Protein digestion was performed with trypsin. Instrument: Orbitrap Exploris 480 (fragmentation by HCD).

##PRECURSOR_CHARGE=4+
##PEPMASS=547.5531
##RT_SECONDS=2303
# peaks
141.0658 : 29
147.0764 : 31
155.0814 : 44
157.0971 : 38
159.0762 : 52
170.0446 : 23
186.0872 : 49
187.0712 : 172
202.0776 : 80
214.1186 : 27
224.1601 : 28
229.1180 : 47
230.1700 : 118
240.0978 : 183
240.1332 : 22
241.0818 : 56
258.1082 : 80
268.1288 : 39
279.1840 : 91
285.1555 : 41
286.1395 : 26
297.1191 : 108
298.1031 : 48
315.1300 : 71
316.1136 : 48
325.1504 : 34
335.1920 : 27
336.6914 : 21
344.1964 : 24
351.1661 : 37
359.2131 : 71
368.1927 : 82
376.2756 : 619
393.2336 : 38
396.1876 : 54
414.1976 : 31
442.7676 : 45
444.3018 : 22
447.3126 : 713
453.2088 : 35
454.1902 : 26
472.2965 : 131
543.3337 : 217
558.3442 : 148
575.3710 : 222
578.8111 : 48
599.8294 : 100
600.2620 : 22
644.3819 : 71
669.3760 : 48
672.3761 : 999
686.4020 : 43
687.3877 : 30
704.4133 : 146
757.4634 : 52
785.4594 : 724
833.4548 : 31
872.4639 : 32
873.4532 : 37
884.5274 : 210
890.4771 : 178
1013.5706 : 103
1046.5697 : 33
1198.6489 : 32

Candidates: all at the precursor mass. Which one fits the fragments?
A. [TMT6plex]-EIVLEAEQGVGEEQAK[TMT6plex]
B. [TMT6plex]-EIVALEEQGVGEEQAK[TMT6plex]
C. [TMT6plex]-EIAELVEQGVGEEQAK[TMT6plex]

[TMT6plex]-EIAELVEQGVGEEQAK[TMT6plex], choice C. Match counts for b and y ions: 13 for A, 13 for B and 16 for C.

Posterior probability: 99%
Assignments: 157.0971 -> int GV; 159.0762 -> int GE-CO; 186.0872 -> int QG; 187.0712 -> int GE; 214.1186 -> int GVG; 224.1601 -> y2²⁺; 229.1180 -> int VE; 230.1700 -> cleaved tag; 240.0978 -> int EQ-H2O; 258.1082 -> int EQ; 268.1288 -> int VGE-H2O; 285.1555 -> int QGV; 286.1395 -> int VGE; 297.1191 -> int EQG-H2O; 298.1031 -> int GEE-H2O; 315.1300 -> int EQG; 316.1136 -> int GEE; 344.1964 -> y4-NH3²⁺; 359.2131 -> b1; 376.2756 -> y1; 414.1976 -> int VEQG; 444.3018 -> a2; 447.3126 -> y2; 472.2965 -> b2; 543.3337 -> b3; 558.3442 -> y3-NH3; 575.3710 -> y3; 578.8111 -> y9-H2O²⁺; 644.3819 -> a4; 672.3761 -> b4; 686.4020 -> y4-H2O; 687.3877 -> y4-NH3; 704.4133 -> y4; 757.4634 -> a5; 785.4594 -> b5; 833.4548 -> y5; 872.4639 -> y6-H2O; 873.4532 -> y6-NH3; 884.5274 -> b6; 890.4771 -> y6; 1013.5706 -> b7; 1046.5697 -> y8; 1198.6489 -> b9